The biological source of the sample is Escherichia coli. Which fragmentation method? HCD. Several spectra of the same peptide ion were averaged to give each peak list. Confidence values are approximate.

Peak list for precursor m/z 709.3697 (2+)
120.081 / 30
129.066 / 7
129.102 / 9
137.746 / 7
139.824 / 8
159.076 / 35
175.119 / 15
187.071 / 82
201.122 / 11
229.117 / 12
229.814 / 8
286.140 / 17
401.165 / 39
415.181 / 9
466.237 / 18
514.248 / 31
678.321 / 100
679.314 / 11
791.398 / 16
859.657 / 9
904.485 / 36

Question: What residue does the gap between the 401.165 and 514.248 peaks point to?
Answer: The residue mass of leucine or isoleucine (L/I) is 113.084, which matches the gap of 113.083.

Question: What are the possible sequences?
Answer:
* DAVDILIPDYQR, confident

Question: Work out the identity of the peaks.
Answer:
- 175.119: y1 +R
- 466.237: y3 +YQ
- 678.321: y5 +PD
- 791.398: y6 +I
- 904.485: y7 +L
- 187.071: b2 +DA
- 286.140: b3 +V
- 401.165: b4 +D
- 514.248: b5 +I
- 159.076: a2
- 201.122: int DI-CO
- 229.117: int DI
- 679.314: y5 13C